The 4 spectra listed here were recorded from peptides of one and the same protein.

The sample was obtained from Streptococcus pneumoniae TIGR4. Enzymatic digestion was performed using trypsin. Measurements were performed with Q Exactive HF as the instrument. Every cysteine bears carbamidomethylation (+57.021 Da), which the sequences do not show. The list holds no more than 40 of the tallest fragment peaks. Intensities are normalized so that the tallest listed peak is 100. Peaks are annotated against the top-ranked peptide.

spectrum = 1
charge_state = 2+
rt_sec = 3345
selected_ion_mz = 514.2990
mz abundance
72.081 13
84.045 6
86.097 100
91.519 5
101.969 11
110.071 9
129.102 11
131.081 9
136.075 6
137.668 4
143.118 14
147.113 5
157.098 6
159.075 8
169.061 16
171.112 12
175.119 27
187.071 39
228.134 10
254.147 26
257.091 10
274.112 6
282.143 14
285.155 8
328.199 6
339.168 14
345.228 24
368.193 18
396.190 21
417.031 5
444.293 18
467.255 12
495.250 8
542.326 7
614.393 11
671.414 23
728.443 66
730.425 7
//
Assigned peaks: 175.119 (y1 +R), 345.228 (y3 +GI), 444.293 (y4 +V), 614.393 (y6 +VA), 671.414 (y7 +G), 728.443 (y8 +G), 187.071 (b2 +EG), 328.199 (y3-NH3), 169.061 (b2-H2O), 282.143 (b3-H2O), 339.168 (b4-H2O), 396.190 (b5-H2O), 495.250 (b6-H2O), 159.075 (a2), 129.102 (int GV-CO), 143.118 (int GI-CO), 157.098 (int GV), 171.112 (int GI), 228.134 (int GIG), 285.155 (int GIGG), 72.081 (immonium V), 84.045 (immonium E-H2O), 86.097 (immonium L/I)
Proposed peptides:
1. EGIGGVAVGIR [0.99]

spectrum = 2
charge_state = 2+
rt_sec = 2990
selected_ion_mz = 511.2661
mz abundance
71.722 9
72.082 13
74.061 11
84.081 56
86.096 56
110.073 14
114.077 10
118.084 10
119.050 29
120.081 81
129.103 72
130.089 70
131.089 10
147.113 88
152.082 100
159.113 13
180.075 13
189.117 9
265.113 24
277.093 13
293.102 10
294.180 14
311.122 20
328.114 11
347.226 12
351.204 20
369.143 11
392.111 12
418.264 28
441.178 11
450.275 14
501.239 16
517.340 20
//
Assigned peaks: 147.113 (y1 +K), 347.226 (y3 +SI), 418.264 (y4 +A), 517.340 (y5 +V), 392.111 (b3 +M[+15.9949]ED), 129.103 (y1-H2O), 130.089 (y1-NH3), 328.114 (b3-CH4SO), 72.082 (immonium V), 84.081 (immonium K-NH3), 86.096 (immonium L/I)
Proposed peptides:
1. M[+15.9949]EDIVASIK [0.99]

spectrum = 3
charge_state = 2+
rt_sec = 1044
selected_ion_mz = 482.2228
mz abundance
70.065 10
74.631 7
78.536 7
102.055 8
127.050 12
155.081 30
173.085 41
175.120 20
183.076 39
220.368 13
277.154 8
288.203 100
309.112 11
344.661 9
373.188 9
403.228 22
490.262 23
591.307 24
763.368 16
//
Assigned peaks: 175.120 (y1 +R), 288.203 (y2 +L), 403.228 (y3 +D), 490.262 (y4 +S), 591.307 (y5 +T), 763.368 (y7 +GD), 344.661 (y6-H2O++), 183.076 (b2-H2O), 102.055 (a1)
Proposed peptides:
1. EAGDTSDLR [0.99]

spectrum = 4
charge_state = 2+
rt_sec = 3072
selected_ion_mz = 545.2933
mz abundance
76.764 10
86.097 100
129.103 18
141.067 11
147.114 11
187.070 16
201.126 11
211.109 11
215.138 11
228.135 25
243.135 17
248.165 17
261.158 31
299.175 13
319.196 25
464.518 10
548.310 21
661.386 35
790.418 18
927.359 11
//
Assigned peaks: 147.114 (y1 +K), 261.158 (y2 +N), 548.310 (y5 +SSL), 661.386 (y6 +L), 790.418 (y7 +E), 187.070 (b2 +AD), 129.103 (y1-H2O), 201.126 (int LS), 215.138 (int IE-CO), 228.135 (int LN), 243.135 (int IE), 86.097 (immonium L/I)
Proposed peptides:
1. ADIELSSLNK [0.99]

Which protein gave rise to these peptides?
ATP-dependent 6-phosphofructokinase (pfkA, Q97RC6).

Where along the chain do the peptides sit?
MEDIVASIK (198-206), EAGDTSDLR (236-244), EGIGGVAVGIR (278-288), ADIELSSLNK (323-332).

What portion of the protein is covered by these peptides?
Of 335 residues, they cover 39 (12%).